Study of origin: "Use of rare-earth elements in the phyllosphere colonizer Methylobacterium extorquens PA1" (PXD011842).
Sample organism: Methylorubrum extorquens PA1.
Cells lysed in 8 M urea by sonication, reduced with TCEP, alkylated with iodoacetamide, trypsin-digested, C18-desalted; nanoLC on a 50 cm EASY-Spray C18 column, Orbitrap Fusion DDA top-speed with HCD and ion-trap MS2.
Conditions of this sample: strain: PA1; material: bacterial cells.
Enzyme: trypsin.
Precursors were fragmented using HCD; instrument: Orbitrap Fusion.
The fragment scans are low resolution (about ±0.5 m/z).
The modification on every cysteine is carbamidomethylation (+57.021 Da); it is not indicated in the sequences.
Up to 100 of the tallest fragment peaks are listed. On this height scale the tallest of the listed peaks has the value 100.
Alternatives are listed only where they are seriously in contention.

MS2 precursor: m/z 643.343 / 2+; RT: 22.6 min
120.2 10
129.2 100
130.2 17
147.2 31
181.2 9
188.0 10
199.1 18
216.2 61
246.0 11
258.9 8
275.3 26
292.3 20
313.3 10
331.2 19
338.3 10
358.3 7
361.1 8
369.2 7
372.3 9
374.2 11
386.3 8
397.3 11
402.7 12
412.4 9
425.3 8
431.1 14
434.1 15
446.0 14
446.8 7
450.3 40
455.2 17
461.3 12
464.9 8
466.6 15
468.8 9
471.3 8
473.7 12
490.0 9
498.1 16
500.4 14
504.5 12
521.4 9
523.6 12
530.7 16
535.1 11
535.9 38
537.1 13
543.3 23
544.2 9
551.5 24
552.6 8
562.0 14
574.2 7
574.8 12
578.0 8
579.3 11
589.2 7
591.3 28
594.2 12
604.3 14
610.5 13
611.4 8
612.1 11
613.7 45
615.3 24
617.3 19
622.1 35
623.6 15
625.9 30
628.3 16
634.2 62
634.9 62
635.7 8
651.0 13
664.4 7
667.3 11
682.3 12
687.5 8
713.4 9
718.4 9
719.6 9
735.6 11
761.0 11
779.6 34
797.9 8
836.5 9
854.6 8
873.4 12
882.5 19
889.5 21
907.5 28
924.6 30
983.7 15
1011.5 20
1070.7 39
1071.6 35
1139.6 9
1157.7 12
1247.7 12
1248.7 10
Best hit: SQYKDIFEKK - 0.99
Monoisotopic mass: 1284.6714 Da
Bonds covered: 8 of 9
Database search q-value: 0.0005
Stretches of unproven order: S1-Q2
Explained peaks:
y1-H2O: 129.2
precursor-H2O^2: 634.2
b2: 216.2
y8: 1070.7
y8^2: 535.9
y6: 779.6
y1: 147.2
y7: 907.5
y2: 275.3
y4: 551.5
b8: 1011.5
b7: 882.5
b2-NH3: 199.1
b5-H2O: 604.3
b6: 735.6
F immonium: 120.2
b6-NH3: 718.4
b9: 1139.6
y3-H2O: 386.3
y4+i: 552.6
b3-H2O: 361.1
y5: 664.4